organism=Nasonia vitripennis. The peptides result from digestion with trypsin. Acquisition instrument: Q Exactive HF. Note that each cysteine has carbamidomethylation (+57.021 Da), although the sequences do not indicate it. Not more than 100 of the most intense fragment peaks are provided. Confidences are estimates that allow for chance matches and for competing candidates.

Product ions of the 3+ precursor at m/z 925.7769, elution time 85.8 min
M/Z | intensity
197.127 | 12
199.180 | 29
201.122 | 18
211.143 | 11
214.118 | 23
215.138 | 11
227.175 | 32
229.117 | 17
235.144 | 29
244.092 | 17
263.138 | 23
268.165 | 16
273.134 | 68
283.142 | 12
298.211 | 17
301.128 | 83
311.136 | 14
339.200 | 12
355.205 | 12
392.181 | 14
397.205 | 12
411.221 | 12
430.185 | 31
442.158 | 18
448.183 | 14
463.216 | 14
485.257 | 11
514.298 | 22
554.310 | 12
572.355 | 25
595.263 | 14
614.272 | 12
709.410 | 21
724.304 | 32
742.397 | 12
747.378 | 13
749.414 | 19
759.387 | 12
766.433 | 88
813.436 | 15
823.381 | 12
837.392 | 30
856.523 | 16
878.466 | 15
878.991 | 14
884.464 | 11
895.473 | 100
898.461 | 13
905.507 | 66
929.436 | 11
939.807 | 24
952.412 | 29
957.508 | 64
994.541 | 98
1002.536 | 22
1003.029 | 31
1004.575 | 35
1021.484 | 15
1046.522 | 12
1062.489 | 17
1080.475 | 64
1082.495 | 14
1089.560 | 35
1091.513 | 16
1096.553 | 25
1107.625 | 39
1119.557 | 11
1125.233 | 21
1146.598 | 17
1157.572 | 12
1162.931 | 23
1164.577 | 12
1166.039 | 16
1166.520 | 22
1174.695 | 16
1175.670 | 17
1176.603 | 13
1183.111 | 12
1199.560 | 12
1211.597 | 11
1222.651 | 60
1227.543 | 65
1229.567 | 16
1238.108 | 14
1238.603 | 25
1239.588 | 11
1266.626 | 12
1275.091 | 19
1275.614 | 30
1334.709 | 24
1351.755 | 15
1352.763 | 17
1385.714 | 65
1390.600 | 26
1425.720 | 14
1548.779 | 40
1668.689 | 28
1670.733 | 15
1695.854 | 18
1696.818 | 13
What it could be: {"HYFFELDQFYYDIVEGHNAIVR": "near certain, 99%"}
Elemental formula: C132H179N31O36
Mass error: -1.5 ppm
Share of listed intensity explained: 51%
Cleavages seen: 16 of 21
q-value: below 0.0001
Neutral mass: 2774.309 Da
Order taken from the database: H1-Y2, N18-R22
Assigned peaks: y8+ (895.473), y9+ (994.541), y7+ (766.433), b2+ (301.128), a2+ (273.134), b9+ (1227.543), y12+ (1385.714), b8+ (1080.475), y11+ (1222.651), y13+ (1548.779), y10+ (1107.625), b5+ (724.304), b3-H2O+ (430.185), b6+ (837.392), b7+ (952.412), b12+ (1668.689), b10+ (1390.600), y20++ isotope (1238.603), y5+ (572.355), y6+ (709.410), y7-NH3+ (749.414), internal YYD (442.158), y14+ (1695.854), internal LD-CO (201.122), internal DQ (244.092), internal LD (229.117), y20-NH3++ (1229.567), internal YF (311.136), b4+ (595.263), internal YDI (392.181), y20++ (1238.108), y10++ (554.310), y6++ (355.205), b9++ (614.272), internal YF-CO (283.142), y19++ (1164.577)